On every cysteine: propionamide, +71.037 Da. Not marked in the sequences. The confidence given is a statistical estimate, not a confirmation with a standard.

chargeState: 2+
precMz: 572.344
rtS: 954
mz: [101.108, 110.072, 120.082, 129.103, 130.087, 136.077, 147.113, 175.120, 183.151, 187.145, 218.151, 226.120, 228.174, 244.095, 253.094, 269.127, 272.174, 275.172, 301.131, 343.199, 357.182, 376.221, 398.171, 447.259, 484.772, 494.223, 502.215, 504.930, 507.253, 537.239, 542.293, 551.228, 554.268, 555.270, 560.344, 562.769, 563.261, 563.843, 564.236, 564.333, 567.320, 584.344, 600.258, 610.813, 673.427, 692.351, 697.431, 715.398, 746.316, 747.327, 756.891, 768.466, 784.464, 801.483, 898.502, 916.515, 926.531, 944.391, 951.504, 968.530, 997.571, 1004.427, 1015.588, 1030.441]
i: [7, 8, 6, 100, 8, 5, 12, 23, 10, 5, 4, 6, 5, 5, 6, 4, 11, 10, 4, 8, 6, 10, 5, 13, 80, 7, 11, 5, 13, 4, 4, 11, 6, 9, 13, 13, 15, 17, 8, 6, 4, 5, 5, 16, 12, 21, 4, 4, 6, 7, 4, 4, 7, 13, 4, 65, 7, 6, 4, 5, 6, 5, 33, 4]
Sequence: KVDQLLATGAK
Match probability: 99%
Modified residues: none
Elemental formula: C50H90N14O16
Calculated monoisotopic mass: 1142.6659 Da
From protein: Fe-S oxidoreductase (SAMN02745219_00968, A0A1M6DM28)
Residues: 351-361
Fragment assignments: a1 at 101.108; y1-H2O at 129.103; y1-NH3 at 130.087; y1 at 147.113; y2 at 218.151; b2 at 228.174; y3 at 275.172; b3 at 343.199; y4 at 376.221; y5 at 447.259; y6 at 560.344; b5-NH3 at 567.320; b5 at 584.344; y7 at 673.427; b6 at 697.431; b7 at 768.466; y8-NH3 at 784.464; y8 at 801.483; y9-H2O at 898.502; y9 at 916.515; b9 at 926.531; b10 at 997.571; y10 at 1015.588

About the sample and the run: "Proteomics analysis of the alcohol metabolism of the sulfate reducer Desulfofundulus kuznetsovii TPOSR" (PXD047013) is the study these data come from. The analysed material came from Desulfofundulus sp. TPOSR. Conditions of this sample: strain: TPOSR (DSM 110707); genome: GCF_011393055.1; material: cells; treatment: lactate (20 mM) as electron donor; time: mid-exponential phase. Peptides were generated by digestion with trypsin. The peptide ions were fragmented by HCD; the mass spectrometer was Orbitrap Exploris 480.